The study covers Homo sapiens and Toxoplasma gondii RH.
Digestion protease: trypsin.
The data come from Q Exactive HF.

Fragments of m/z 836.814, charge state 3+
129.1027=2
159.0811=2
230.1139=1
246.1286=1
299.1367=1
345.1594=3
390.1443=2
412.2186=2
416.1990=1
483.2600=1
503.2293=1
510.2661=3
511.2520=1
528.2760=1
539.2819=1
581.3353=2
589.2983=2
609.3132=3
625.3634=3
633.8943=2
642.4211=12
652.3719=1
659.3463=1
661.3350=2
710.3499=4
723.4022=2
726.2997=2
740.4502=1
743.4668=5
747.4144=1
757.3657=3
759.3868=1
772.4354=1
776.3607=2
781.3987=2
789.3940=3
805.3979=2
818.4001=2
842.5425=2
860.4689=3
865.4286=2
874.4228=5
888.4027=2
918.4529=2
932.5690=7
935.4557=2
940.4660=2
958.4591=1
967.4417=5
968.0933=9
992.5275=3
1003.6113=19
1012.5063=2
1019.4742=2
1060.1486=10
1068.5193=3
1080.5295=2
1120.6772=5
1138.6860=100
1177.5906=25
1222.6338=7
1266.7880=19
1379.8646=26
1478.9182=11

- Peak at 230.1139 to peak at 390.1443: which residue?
  Peak-to-peak difference 160.0304; matches cysteine (C) with carbamidomethylation, residue mass 160.0306.

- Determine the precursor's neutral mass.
  Result 2507.420 Da; calc: (m/z − 1.00728) × 3.

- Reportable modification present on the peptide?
  Yes, it is modified: carbamidomethylation on C4.

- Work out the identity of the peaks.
  m/z 642.4211: y6
m/z 743.4668: y7 +T
m/z 842.5425: y8 +V
m/z 1138.6860: y11 +PAQ
m/z 1266.7880: y12 +K
m/z 633.8943: y12 2+
m/z 1379.8646: y13 +L
m/z 932.5690: y18 2+
m/z 968.0933: y19 2+ +A
m/z 1003.6113: y20 2+ +A
m/z 1060.1486: y21 2+ +L
m/z 230.1139: b3 +SAA
m/z 390.1443: b4 +C(+57.02)
m/z 503.2293: b5 +L
m/z 129.1027: y1-H2O
m/z 1120.6772: y11-H2O
m/z 345.1594: internal AC(+57.02)L
m/z 416.1990: internal AAC(+57.02)L

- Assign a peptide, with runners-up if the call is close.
    SAAC(+57.02)LAAGNTLVLKPAQVTPLTALK: 99%

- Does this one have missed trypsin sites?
  None were missed.

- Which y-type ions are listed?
  y6, y7, y8, y11, y12, y13, y18, y19, y20 and y21.

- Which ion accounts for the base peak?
  m/z: 1138.6860 | Ion: y11 | Description: the last 11 residues (PAQVTPLTALK), charge 1+